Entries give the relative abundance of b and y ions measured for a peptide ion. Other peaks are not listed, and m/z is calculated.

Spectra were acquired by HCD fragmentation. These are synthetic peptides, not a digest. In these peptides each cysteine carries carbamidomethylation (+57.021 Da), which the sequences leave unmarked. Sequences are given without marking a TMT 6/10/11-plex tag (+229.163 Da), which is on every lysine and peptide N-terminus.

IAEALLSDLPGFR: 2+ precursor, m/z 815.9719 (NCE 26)
175.1190 | 6% y1
343.2543 | 21% b1
414.2914 | 9% b2
476.2616 | 13% y4
543.3340 | 14% b3
589.3456 | 100% y5
614.3711 | 9% b4
704.3726 | 3% y6
727.4551 | 11% b5
791.4046 | 8% y7
840.5392 | 10% b6
904.4887 | 6% y8
927.5712 | 3% b7
1017.5728 | 4% y9
1042.5981 | 57% b8
1088.6099 | 8% y10
1155.6823 | 10% b9
1217.6525 | 4% y11
1288.6896 | 12% y12
1456.8250 | 2% b12

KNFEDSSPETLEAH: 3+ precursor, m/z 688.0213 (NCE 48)
156.0768 | 100% y1
294.2177 | 3% b1++
351.2392 | 5% b2++
356.1565 | 1% y3
424.7733 | 3% b3++
489.2946 | 6% b4++
546.8081 | 29% b5++
587.4281 | 4% b1
590.3242 | 8% b6++
633.8401 | 5% b7++
701.4710 | 3% b2
746.8878 | 1% b9++
977.5820 | 1% b4
1092.6090 | 4% b5

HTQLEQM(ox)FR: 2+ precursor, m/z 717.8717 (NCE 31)
175.1190 | 57% y1
322.1874 | 17% y2
355.2133 | 4% b4++
367.2291 | 100% b1
419.7346 | 14% b5++
468.2768 | 31% b2
483.7639 | 32% b6++
557.2816 | 32% b7++
596.3354 | 33% b3
597.2814 | 29% y4
726.3239 | 10% y5
838.4620 | 81% b5
966.5206 | 37% b6
967.4666 | 23% y7
1068.5143 | 58% y8
1113.5560 | 11% b7
1260.6244 | 15% b8

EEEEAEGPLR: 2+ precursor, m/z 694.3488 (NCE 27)
175.1190 | 48% y1
359.2128 | 20% b1
385.2558 | 4% y3
442.2773 | 100% y4
488.2554 | 17% b2
571.3198 | 4% y5
617.2980 | 15% b3
642.3569 | 25% y6
746.3406 | 30% b4
771.3995 | 11% y7
817.3777 | 14% b5
900.4421 | 10% y8
946.4203 | 61% b6
1003.4418 | 18% b7
1029.4847 | 10% y9
1213.5786 | 13% b9

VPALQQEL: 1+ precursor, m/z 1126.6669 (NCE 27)
329.2386 | 57% b1
389.2031 | 2% y3
426.2914 | 3% b2
497.3285 | 14% b3
517.2617 | 3% y4
610.4125 | 28% b4
630.3457 | 3% y5
738.4711 | 29% b5
798.4356 | 100% y7
866.5297 | 18% b6
995.5723 | 24% b7

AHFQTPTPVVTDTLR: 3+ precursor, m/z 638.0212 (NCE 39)
175.1190 | 21% y1
219.6367 | 10% b2++
288.2030 | 4% y2
293.1710 | 11% b3++
301.2073 | 20% b1
357.2003 | 43% b4++
389.2507 | 35% y3
407.7241 | 12% b5++
438.2662 | 100% b2
450.7611 | 11% y8++
456.2505 | 3% b6++
504.2776 | 6% y4
506.7743 | 2% b7++
585.3347 | 50% b3
605.3253 | 22% y5
704.3937 | 46% y6
713.3932 | 28% b4
803.4622 | 17% y7
814.4409 | 13% b5
900.5149 | 62% y8
1001.5626 | 7% y9
1012.5413 | 3% b7
1098.6154 | 25% y10
1199.6631 | 3% y11

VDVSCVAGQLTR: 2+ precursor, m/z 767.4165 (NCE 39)
175.1190 | 45% y1
276.1666 | 9% y2
329.2386 | 32% b1
389.2507 | 7% y3
444.2656 | 100% b2
517.3093 | 3% y4
543.3340 | 18% b3
574.3307 | 8% y5
630.3660 | 14% b4
645.3679 | 11% y6
744.4363 | 8% y7
790.3967 | 30% b5
889.4651 | 18% b6
904.4669 | 8% y8
960.5022 | 12% b7
991.4990 | 19% y9
1017.5236 | 10% b8
1090.5674 | 34% y10
1145.5823 | 10% b9
1205.5942 | 23% y11
1258.6663 | 2% b10
1359.7140 | 5% b11

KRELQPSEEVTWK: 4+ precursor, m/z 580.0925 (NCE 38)
281.6812 | 4% y2++
332.2050 | 4% y3++
371.9097 | 6% b5+++
376.2757 | 93% y1
404.2606 | 5% b6+++
433.2713 | 14% b7+++
436.7896 | 3% b3++
476.2855 | 31% b8+++
493.3316 | 4% b4++
519.2997 | 49% b9+++
552.3224 | 4% b10+++
557.3608 | 26% b5++
562.3550 | 77% y2
605.8873 | 3% b6++
649.4033 | 14% b7++
663.4027 | 60% y3
713.9246 | 50% b8++
762.4711 | 6% y4
778.4459 | 100% b9++
827.9800 | 11% b10++
878.5039 | 3% b11++
891.5137 | 1% y5
1113.7145 | 1% b5

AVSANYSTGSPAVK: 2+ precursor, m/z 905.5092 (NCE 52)
301.2073 | 100% b1
376.2757 | 19% y1
400.2757 | 35% b2
475.3441 | 5% y2
487.3078 | 27% b3
546.3813 | 2% y3
558.3448 | 9% b4
643.4340 | 3% y4
672.3878 | 12% b5
835.4511 | 2% b6